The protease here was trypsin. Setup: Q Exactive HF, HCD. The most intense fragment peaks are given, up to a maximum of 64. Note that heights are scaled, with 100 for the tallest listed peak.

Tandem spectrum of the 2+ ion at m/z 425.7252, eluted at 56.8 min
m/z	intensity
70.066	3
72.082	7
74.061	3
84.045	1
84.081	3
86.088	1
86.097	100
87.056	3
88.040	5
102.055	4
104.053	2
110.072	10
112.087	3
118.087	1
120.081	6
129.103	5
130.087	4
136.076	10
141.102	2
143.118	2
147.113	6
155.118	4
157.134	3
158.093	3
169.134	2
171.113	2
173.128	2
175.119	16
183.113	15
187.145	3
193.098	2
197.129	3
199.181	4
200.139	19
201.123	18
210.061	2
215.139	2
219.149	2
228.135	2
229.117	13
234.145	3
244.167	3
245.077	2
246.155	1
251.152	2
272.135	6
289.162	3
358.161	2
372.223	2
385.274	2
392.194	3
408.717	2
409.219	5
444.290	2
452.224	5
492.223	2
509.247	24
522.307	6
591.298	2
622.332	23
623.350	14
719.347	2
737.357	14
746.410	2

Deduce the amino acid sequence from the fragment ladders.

A precursor at m/z 425.7252 with charge 2+ means a neutral mass of 849.436 Da.

y series, read from the C-terminus, beginning at water plus a proton (19.018):
y1 175.119: +156.101 = R
y2 289.162: +114.043 = N
y3 452.224: +163.062 = Y
y4 509.247: +57.023 = G
y5 622.332: +113.085 = L/I
y6 737.357: +115.025 = D
Between the last y ion and the whole peptide (MH+): 113.09 = L/I

LDLGYNR matches; calculated mass 849.434 Da. Caveat: nothing in these steps tells L from I.

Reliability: 0.99
Matched peaks:
| m/z | ion |
|---|---|
| 86.097 | L/I immonium |
| 509.247 | y4 |
| 622.332 | y5 |
| 201.123 | a2 |
| 175.119 | y1 |
| 737.357 | y6 |
| 229.117 | b2 |
| 136.076 | Y immonium |
| 272.135 | y2-NH3 |
| 88.040 | D immonium |
| 452.224 | y3 |
| 158.093 | y1-NH3 |
| 289.162 | y2 |
| 112.087 | R-NH3 immonium |
| 87.056 | N immonium |
| 143.118 | internal-LG-CO |
| 492.223 | y4-NH3 |
| 719.347 | y6-H2O |
| 171.113 | internal-LG |